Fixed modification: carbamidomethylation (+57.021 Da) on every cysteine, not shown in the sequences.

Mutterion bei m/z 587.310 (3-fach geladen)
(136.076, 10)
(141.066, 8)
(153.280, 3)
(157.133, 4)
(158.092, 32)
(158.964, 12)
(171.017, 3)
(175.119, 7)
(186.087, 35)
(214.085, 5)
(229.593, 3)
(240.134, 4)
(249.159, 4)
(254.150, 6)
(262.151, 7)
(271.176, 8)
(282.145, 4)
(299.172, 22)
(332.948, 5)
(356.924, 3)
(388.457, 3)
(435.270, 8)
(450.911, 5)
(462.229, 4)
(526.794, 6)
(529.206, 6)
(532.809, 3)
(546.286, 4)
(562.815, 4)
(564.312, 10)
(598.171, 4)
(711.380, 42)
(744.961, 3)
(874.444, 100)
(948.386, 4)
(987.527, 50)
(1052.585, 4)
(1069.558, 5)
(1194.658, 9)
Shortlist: {"ASLFM[+15.9949]AAGGILHIAESR": 0.90}
Modified residues: oxidation on M5 | Backbone bonds with an ion: 5 of 16 | From protein: NADH-quinone oxidoreductase subunit L (nuoL, A0A2K5APA1) | Residues the ladder does not order: A1-M5, G8-I13, A14-E15
Fragment ions: 158.092 y1-NH3; 1194.658 y12; 141.066 b2-H2O; 175.119 y1; 262.151 y2; 526.794 y10 2+; 254.150 b3-H2O; 462.229 y4; 1052.585 y10

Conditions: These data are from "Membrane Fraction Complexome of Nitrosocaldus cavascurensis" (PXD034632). The sample was taken from Candidatus Nitrosocaldus cavascurensis. The protease used was trypsin. The mass spectrometer used for acquisition was Q Exactive HF. Fragment peaks have been charge-reduced to 1+ wherever their charge could be determined.